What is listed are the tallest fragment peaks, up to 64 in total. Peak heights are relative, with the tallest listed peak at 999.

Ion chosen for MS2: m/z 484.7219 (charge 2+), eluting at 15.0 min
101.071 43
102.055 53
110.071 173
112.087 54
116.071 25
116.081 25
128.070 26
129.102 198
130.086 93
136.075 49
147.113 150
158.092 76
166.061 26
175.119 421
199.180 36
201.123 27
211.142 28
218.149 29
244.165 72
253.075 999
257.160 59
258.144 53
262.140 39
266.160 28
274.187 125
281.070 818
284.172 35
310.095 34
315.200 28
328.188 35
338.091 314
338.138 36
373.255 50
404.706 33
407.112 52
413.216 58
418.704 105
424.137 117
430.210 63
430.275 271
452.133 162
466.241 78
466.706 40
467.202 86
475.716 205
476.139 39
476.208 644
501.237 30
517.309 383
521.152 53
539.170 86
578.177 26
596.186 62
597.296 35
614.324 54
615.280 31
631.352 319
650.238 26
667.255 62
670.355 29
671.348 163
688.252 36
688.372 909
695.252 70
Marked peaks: {"175.119": "y_1 +R", "274.187": "y_2 +V", "373.255": "y_3 +V", "430.275": "y_4 +G", "517.309": "y_5 +S", "631.352": "y_6 +N", "688.372": "y_7 +G", "413.216": "y_8²⁺ +H", "281.070": "b_2 +C[+39.9949]H", "338.091": "b_3 +G", "452.133": "b_4 +N", "539.170": "b_5 +S", "596.186": "b_6 +G", "695.252": "b_7 +V", "158.092": "y_1-NH3", "257.160": "y_2-NH3", "614.324": "y_6-NH3", "670.355": "y_7-H2O", "671.348": "y_7-NH3", "404.706": "y_8-NH3²⁺", "521.152": "b_5-H2O", "578.177": "b_6-H2O", "253.075": "a_2", "310.095": "a_3", "424.137": "a_4", "667.255": "a_7", "475.716": "precursor-H2O²⁺", "476.208": "precursor-NH3²⁺", "110.071": "imm. H", "112.087": "imm. R-NH3"}
Top hit: C[+39.9949]HGNSGVVR
Confidence: 90%
Monoisotopic mass: 967.4294 Da
Mass error: -0.2 ppm
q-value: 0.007
Observed mass: 967.429 Da

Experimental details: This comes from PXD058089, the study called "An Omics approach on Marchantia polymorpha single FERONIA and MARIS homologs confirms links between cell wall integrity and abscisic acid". The sample under study is from Marchantia polymorpha. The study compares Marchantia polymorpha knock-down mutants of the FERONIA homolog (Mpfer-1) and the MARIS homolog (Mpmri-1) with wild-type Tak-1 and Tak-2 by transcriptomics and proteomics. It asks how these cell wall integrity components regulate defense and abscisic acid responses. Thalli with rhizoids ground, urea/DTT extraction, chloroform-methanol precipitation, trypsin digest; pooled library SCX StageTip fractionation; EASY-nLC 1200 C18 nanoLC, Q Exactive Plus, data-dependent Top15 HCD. The enzyme used for digestion was trypsin. The instrument in this experiment was Q Exactive Plus; ions were fragmented by HCD.